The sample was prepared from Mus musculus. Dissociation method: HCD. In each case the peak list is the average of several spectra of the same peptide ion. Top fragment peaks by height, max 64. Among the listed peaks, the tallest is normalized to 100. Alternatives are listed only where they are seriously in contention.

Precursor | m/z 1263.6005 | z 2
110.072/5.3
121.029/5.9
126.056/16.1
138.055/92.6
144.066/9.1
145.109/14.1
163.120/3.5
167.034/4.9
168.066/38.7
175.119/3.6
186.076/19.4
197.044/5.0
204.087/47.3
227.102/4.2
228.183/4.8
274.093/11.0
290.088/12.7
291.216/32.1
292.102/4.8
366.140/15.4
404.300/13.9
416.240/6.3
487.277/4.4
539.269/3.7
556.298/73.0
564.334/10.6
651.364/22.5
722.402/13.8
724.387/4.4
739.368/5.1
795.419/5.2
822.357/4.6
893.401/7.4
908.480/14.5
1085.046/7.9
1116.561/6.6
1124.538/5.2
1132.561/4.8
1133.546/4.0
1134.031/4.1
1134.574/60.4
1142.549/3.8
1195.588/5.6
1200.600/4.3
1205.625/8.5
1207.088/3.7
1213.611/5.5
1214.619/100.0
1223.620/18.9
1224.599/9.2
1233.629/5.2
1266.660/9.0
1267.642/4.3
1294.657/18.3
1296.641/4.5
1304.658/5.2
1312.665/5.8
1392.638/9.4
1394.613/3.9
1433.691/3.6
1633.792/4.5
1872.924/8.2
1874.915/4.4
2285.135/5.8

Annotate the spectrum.
145.11 intact tag, 227.10 int(PE), 291.22 y1, 404.30 y2, 416.24 b2, 487.28 b3, 556.30 b4-98, 564.33 y3, 651.36 y4, 722.40 y5, 724.39 b6-98, 795.42 b7-98, 822.36 b6, 893.40 b7, 908.48 y6, 1085.05 y19-98^2+, 1116.56 y8-18, 1124.54 b10-98, 1134.03 y19^2+, 1134.57 y8, 1195.59 b11-98, 1214.62 prec-98^2+, 1233.63 y9, 1294.66 b12-98, 1304.66 y10, 1392.64 b12, 1433.69 y11, 1633.79 y13, 1872.92 y16

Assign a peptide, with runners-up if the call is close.
(itraq4)-DRAS(ph)PAAAEEAVPEWASC(cam)LK(itraq4) - firm, 99%

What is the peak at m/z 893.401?
The signal at m/z 893.401 is annotated b7: the first 7 residues (DRASPAA), charge 1+.

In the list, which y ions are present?
y1, y2, y3, y4, y5, y6, y8, y9, y10, y11, y13, y16 and y19.